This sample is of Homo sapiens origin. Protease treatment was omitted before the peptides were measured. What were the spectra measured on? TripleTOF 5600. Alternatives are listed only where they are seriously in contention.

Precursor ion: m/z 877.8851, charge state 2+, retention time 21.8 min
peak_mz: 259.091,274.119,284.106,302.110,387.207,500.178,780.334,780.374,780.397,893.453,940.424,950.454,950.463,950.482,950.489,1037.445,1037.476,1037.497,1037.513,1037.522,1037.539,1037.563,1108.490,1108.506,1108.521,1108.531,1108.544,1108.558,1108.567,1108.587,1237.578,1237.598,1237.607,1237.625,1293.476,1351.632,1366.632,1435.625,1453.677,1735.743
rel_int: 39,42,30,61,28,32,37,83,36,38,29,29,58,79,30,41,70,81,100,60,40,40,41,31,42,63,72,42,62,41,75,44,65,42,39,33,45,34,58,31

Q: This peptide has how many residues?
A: 15 residues.

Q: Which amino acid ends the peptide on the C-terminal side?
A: P, proline.

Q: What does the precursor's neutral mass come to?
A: Computed: 1753.756 Da. Method: (m/z − 1.00728) × 2.

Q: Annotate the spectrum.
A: y3 +DRP 387.207; y6 +TYE 780.334; y7 +I 893.453; y8 +G 950.454; y9 +S 1037.497; y10 +A 1108.531; y11 +E 1237.578; y12 +E 1366.632; y13 +S 1453.677; b2 +DW 302.110; y13-H2O 1435.625; b2-H2O 284.106; b4-H2O 500.178; a2 274.119

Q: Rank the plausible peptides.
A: DWSEEASGITYEDRP [0.99]

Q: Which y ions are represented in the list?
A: y3, y6, y7, y8, y9, y10, y11, y12 and y13.

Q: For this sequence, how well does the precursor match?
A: The m/z should be 877.8788 in theory, so the error is +7.1 ppm.

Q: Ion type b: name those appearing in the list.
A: b2.

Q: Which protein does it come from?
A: Interleukin-6 receptor subunit beta (IL6ST, P40189), residues 312 to 326.